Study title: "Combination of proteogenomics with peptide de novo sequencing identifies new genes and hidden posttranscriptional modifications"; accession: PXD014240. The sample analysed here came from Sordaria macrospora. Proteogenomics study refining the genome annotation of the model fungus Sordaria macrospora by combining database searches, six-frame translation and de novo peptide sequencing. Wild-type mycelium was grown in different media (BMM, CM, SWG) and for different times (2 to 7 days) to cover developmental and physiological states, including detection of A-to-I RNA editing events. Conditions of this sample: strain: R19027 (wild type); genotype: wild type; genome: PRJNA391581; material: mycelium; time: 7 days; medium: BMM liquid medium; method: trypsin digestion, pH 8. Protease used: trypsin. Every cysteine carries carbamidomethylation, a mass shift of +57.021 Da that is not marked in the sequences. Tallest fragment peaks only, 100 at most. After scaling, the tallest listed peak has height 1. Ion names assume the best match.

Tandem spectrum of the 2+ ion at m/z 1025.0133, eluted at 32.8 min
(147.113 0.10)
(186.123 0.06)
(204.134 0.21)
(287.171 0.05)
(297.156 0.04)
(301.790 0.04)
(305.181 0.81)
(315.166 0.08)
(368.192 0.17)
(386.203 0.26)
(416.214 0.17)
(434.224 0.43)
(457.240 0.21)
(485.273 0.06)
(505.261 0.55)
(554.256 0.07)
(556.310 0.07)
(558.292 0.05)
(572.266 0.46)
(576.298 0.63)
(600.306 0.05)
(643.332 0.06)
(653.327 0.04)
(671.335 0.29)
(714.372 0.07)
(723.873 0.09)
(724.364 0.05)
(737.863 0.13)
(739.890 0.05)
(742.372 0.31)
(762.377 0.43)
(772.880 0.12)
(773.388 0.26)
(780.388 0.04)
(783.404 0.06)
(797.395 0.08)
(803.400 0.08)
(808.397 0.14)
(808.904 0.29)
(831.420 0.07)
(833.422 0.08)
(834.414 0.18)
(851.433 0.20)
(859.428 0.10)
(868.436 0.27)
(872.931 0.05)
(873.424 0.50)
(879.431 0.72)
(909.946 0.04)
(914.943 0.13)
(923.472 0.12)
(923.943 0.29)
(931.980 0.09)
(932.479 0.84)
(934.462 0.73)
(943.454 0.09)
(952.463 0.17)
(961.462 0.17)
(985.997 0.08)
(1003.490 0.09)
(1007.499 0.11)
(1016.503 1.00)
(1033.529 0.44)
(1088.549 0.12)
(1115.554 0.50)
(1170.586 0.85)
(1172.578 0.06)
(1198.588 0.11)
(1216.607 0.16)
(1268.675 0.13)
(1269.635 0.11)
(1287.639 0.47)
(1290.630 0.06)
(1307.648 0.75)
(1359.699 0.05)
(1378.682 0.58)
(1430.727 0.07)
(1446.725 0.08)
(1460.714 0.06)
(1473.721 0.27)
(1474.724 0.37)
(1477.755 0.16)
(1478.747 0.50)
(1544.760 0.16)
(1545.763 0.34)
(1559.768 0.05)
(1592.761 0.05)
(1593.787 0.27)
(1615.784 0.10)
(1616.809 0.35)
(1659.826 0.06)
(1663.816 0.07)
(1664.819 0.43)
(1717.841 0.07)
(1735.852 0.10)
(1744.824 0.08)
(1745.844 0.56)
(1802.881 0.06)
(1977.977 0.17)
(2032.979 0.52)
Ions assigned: 147.113 [y1 +K]; 204.134 [y2 +G]; 305.181 [y3 +T]; 434.224 [y4 +E]; 505.261 [y5 +A]; 576.298 [y6 +A]; 762.377 [y7 +W]; 833.422 [y8 +A]; 934.462 [y9 +T]; 1033.529 [y10 +V]; 1170.586 [y11 +H]; 1307.648 [y12 +H]; 1378.682 [y13 +A]; 1477.755 [y14 +V]; 1663.816 [y16 +AD]; 931.980 [y18^2 +KA]; 1977.977 [y19 +D]; 315.166 [b3 +ADK]; 386.203 [b4 +A]; 457.240 [b5 +A]; 572.266 [b6 +D]; 671.335 [b7 +V]; 742.372 [b8 +A]; 879.431 [b9 +H]; 1115.554 [b11 +HV]; 1216.607 [b12 +T]; 1287.639 [b13 +A]; 1473.721 [b14 +W]; 1544.760 [b15 +A]; 772.880 [b15^2]; 1615.784 [b16 +A]; 808.397 [b16^2]; 1744.824 [b17 +E]; 186.123 [y2-H2O]; 416.214 [y4-H2O]; 1290.630 [y12-NH3]; 1460.714 [y14-NH3]; 1717.841 [y17-NH3]; 923.472 [y18-NH3^2]; 297.156 [b3-H2O]; 368.192 [b4-H2O]; 554.256 [b6-H2O]; 653.327 [b7-H2O]; 724.364 [b8-H2O]; 1198.588 [b12-H2O]; 1269.635 [b13-H2O]; 287.171 [a3]; 851.433 [a9]; 1474.724 [b14 iso1]
Shortlist:
- ADKAADVAHHVTAWAAETGK, 99%
Modified residues: none
Chemical formula: C89H137N27O29
Monoisotopic mass: 2048.0076 Da
Matched intensity: 58%
Bonds covered: 19 of 19
From protein: PH domain-containing protein (SMACR_00211, A0A8S9A1B3)
Protein positions: 121-140
Order not shown by the fragments: none